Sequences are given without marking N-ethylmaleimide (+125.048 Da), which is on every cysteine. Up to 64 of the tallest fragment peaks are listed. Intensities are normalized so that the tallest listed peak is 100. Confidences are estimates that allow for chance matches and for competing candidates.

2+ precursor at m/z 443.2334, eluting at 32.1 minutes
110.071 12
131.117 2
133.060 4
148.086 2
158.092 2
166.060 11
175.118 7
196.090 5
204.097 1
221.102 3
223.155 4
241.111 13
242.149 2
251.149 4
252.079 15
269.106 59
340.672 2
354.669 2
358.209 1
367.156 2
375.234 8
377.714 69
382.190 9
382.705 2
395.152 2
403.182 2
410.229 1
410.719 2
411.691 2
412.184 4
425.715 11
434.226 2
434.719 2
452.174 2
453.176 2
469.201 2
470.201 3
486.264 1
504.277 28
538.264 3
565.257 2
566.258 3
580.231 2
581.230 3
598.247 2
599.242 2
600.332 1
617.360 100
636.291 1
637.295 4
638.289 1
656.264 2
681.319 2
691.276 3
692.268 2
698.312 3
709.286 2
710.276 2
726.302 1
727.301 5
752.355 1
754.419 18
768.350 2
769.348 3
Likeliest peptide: MHLESLR
How sure: 99%
Not ruled out: nothing close
Mods: none
Chemical formula: C37H64N12O11S
Mass error: -1.8 ppm
Intensity explained: 72%
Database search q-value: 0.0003
Identified fragments:
110.071	imm(H)
158.092	y1-NH3+
175.118	y1+
223.155	int(HL-CO)
241.111	a2+
251.149	int(HL)
269.106	b2+
358.209	y3-NH3+
375.234	y3+
377.714	y6++
382.190	b3+
434.226	precursor-H2O++
434.719	precursor-NH3++
486.264	y4-H2O+
504.277	y4+
600.332	y5-NH3+
617.360	y5+
754.419	y6+

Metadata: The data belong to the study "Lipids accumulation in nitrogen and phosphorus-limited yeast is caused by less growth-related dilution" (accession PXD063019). Organisms in this study: Yarrowia lipolytica and Rhodotorula toruloides. Sample details: strain: IFO0880; material: cells; method: label-free data-dependent acquisition, Orbitrap Fusion Lumos. Protease: trypsin. The fragments were produced by HCD.